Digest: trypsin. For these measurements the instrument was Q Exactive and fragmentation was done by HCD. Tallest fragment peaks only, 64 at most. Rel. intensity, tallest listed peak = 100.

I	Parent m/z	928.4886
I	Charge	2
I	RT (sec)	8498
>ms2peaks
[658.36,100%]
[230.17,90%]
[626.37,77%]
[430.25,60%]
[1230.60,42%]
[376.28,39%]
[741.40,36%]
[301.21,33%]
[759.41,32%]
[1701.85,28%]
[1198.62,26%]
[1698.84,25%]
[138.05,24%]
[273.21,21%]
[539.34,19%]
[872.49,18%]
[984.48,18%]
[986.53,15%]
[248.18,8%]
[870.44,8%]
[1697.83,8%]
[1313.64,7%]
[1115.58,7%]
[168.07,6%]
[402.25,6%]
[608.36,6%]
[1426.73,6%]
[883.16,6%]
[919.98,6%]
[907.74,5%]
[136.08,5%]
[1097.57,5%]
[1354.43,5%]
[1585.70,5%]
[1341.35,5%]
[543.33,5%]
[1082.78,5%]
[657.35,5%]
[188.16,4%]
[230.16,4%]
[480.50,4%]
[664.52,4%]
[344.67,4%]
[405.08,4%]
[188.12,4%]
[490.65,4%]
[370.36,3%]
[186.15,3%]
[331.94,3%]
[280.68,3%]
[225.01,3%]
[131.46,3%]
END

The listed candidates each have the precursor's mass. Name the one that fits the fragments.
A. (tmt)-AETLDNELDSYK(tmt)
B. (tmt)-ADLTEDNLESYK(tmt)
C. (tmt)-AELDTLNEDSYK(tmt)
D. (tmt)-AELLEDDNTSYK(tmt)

C, peptide (tmt)-AELDTLNEDSYK(tmt). The number of matched b and y ions is 11 for A, 7 for B, 19 for C and 9 for D.

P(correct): 0.99
Peak assignments:
mz,ion
136.08,imm Y
230.17,cleaved tag
273.21,a(1)+
301.21,b(1)+
376.28,y(1)+
402.25,a(2)+
430.25,b(2)+
539.34,y(2)+
543.33,b(3)+
608.36,y(3)-H2O+
626.37,y(3)+
658.36,b(4)+
741.40,y(4)+
759.41,b(5)+
870.44,y(5)+
872.49,b(6)+
919.98,precursor-NH3++
984.48,y(6)+
986.53,b(7)+
1097.57,y(7)+
1115.58,b(8)+
1198.62,y(8)+
1230.60,b(9)+
1313.64,y(9)+
1426.73,y(10)+